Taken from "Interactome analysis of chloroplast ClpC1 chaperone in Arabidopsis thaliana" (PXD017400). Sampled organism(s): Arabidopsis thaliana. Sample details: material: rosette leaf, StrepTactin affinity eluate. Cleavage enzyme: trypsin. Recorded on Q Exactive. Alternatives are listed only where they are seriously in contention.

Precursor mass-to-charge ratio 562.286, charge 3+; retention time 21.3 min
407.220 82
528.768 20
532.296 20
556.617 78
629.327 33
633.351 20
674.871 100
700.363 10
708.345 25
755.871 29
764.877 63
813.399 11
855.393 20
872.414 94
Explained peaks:
872.41 → b8
407.22 → y6(2+)
556.62 → p-NH3(3+)
764.88 → y13(2+)
629.33 → b5
755.87 → b13(2+)
633.35 → y5-NH3
532.30 → y4-NH3
528.77 → y9(2+)
855.39 → b8-NH3
700.36 → b6
Match: RLTEEAGDYTAFRR (highly likely)
Modifications: none
Chemical formula: C72H113N23O24
Theoretical neutral mass: 1683.8329 Da
Intensity explained: 78%
Backbone bonds with an ion: 5 of 13
Order not shown by the fragments: L2-E5, G7-D8, Y9-R13